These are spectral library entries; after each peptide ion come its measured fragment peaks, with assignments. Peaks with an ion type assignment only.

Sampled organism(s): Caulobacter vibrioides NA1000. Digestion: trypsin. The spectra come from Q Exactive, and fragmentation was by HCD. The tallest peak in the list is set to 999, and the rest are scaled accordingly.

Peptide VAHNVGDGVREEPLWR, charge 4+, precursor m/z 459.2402
143.12  245 a2
159.09  160 W immonium
175.12  469 y1
308.17  190 b3
323.15  89 AHN internal
361.20  579 y2
367.21  99 VRE-H2O internal
385.22  165 VRE internal
394.22  100 a4
422.21  244 b4
474.28  263 y3
521.28  95 b5
555.28  228 y14+++
571.31  999 y9++
578.96  155 y15+++
628.82  312 y10++
632.31  362 b12++
657.33  806 y11++
706.87  161 y12++
754.88  92 y13-H2O++
755.38  195 y13-NH3++
763.89  418 y13++
Confidence: 0.99

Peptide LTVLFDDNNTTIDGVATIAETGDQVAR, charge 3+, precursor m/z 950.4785
197.13  80 b2-H2O
215.14  102 b2
246.16  104 y2
268.16  35 ATI-H2O internal
272.12  32 DGV internal
286.17  27 ATI internal
296.20  297 b3-H2O
314.21  146 b3
345.23  84 y3
427.29  90 b4
473.28  158 y4
556.35  33 b5-H2O
574.36  28 b5
588.31  115 y5
645.33  417 y6
746.38  432 y7
857.42  80 y8-H2O
875.42  493 y8
928.45  43 y9-H2O
929.44  30 y9-NH3
946.46  999 y9
1059.54  175 y10
1133.55  81 b10
1160.59  270 y11
1213.61  96 y12-H2O
1216.59  76 b11-H2O
1217.59  93 b11-H2O 13C
1231.63  257 y12
1330.66  35 b12-NH3
1485.72  36 y15-NH3
1502.73  78 y15
1519.73  72 b14
Confidence: 0.99

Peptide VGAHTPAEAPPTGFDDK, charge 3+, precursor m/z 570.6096
120.08  273 F immonium
129.10  999 a2
130.09  358 y1-NH3
147.11  483 y1
157.10  91 b2
262.14  180 y2
438.71  429 y8++
466.24  173 b5
615.28  149 PPTGFD internal
682.31  158 y6
761.35  143 y7-H2O
763.37  222 b8
779.36  608 y7
816.39  185 b9-H2O
834.40  359 b9
876.41  282 y8
Confidence: 0.99